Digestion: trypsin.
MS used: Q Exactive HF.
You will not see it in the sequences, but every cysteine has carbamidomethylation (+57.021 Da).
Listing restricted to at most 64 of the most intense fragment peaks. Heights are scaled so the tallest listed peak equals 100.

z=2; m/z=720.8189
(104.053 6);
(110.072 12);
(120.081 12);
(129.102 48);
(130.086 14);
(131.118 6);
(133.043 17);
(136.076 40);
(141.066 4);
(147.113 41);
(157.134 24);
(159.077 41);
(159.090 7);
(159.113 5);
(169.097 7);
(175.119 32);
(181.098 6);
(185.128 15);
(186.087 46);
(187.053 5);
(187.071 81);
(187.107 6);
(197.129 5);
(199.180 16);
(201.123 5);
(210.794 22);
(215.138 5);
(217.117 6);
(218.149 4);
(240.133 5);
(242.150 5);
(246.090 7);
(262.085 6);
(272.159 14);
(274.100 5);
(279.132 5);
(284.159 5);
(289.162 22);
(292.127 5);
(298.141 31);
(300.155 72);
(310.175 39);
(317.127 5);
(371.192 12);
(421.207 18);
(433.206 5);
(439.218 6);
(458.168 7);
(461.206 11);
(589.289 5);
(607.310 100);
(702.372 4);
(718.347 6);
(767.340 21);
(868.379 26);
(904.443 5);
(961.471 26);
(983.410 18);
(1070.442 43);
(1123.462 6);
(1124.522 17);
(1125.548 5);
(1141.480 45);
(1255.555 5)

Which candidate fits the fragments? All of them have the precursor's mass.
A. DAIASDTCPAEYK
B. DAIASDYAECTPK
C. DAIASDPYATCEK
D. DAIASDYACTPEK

Best fit: A
How many b and y ions match? 12 for A, 8 for B, 8 for C and 8 for D.

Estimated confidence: 0.99
Peak assignments:
y1-H2O 129.102
y1-NH3 130.086
C(cam) immonium 133.043
Y immonium 136.076
y1 147.113
int(AI-CO) 157.134
a2 159.077
int(PA) 169.097
int(AI) 185.128
b2 187.071
int(TC) 262.085
a3 272.159
int(ASD) 274.100
int(PAE) 298.141
b3 300.155
y2 310.175
b4 371.192
y3-H2O 421.207
y3 439.218
int(CPAE) 458.168
int(PAEY) 461.206
y5 607.310
y6 767.340
y7 868.379
y8 983.410
y9 1070.442
y10-H2O 1123.462
y10 1141.480